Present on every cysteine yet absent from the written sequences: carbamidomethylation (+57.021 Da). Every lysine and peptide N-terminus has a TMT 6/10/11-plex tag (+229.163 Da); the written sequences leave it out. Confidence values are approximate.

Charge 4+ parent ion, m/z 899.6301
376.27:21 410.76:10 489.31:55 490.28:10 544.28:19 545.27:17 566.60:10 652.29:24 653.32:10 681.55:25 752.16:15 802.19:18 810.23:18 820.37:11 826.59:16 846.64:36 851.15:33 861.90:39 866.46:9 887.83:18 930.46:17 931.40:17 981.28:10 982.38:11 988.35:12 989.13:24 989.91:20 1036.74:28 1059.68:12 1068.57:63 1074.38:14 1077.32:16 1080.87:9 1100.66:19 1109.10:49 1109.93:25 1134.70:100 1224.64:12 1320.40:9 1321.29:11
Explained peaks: y1 376.27, y5²⁺ 410.76, y2 489.31, y2 iso1 490.28, y8²⁺ 566.60, y3 652.29, y3 iso1 653.32, y10²⁺ 681.55, y5 820.37, b6 846.64, y16²⁺ 988.35, b18²⁺ 1068.57, y7 1074.38, y18²⁺ 1080.87, b19-H2O²⁺ 1109.10, b10 1320.40
Putative peptide: GEADDEDDDEDGQDNQGTVTEGSS(ph)PAYLK
Reliability: likely
Lower-ranked matches: GEADDEDDDEDGQDNQGTVTEGS(ph)SPAYLK (unlikely)
Source protein: Protein polybromo-1 (PBRM1, Q86U86)
Position in protein: 155-183
Protein's organism: Homo sapiens
Neutral mass: 3594.491 Da

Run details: Species: Homo sapiens. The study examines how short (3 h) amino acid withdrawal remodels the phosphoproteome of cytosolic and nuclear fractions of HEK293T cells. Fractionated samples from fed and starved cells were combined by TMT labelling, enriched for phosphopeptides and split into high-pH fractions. Conditions of this sample: strain: HEK293T; material: cells; extract: phosphopeptide enrichment (Fe-NTA); fraction: 2. The protease used was trypsin. Peptides were fragmented with CID and the spectra were recorded on Orbitrap Fusion Lumos. The fragment scans are low resolution (about ±0.5 m/z).